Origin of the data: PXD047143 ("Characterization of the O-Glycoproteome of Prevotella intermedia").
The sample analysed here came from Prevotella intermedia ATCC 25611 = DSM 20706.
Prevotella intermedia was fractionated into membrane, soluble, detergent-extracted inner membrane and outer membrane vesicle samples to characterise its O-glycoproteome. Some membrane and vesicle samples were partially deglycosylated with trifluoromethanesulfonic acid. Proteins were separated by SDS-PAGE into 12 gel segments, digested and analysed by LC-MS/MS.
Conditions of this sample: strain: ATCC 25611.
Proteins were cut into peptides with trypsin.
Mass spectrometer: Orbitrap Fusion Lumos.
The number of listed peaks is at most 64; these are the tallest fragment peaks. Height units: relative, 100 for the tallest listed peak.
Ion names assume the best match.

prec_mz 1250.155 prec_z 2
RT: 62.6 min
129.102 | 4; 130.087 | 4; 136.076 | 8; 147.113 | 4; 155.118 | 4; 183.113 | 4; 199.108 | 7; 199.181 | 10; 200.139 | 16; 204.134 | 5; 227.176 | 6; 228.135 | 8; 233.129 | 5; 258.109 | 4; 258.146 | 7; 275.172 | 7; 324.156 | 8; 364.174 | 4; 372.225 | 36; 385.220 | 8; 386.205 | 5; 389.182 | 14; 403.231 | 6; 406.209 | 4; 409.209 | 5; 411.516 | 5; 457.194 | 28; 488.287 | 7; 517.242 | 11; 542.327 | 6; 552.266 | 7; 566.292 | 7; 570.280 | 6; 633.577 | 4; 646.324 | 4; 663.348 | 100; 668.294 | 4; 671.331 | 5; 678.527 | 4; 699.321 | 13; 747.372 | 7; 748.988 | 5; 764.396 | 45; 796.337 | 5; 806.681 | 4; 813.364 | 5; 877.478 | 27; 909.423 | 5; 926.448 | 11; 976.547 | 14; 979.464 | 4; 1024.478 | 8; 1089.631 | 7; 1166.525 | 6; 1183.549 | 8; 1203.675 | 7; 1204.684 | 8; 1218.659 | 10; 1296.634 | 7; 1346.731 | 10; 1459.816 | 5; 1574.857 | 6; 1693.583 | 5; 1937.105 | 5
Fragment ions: [(663.348, "y5"), (764.396, "y6"), (457.194, "internal PTE[Methyl]D"), (877.478, "y7"), (200.139, "a2"), (976.547, "y8"), (389.182, "internal PYQ"), (699.321, "internal PTE[Methyl]DLE"), (517.242, "internal PYQQ"), (926.448, "b8"), (1346.731, "y11"), (136.076, "imm(Y)"), (385.220, "y3-H2O"), (228.135, "b2"), (1204.684, "y10 13C"), (275.172, "y2"), (566.292, "y4"), (199.108, "internal PT"), (258.146, "y2-NH3"), (1296.634, "b11"), (1203.675, "y10"), (1089.631, "y9"), (552.266, "b5-NH3"), (747.372, "y6-NH3"), (570.280, "internal PTE[Methyl]DL"), (403.231, "y3"), (1459.816, "y12"), (409.209, "b4-NH3"), (386.205, "y3-NH3"), (909.423, "b8-NH3"), (129.102, "y1-H2O"), (258.109, "internal E[Methyl]N"), (646.324, "y5-NH3"), (147.113, "y1"), (130.087, "y1-NH3")]
Proposed peptides:
1. NIPTE[Methyl]DLENLE[Methyl]NLVLTPYQQK (confidence 70%)
2. NIPTEDLE[Methyl]NLE[Methyl]NLVLTPYQQK (confidence 10%)
3. NIPTE[Methyl]DELNLE[Methyl]NLVLTPYQQK (confidence 5%)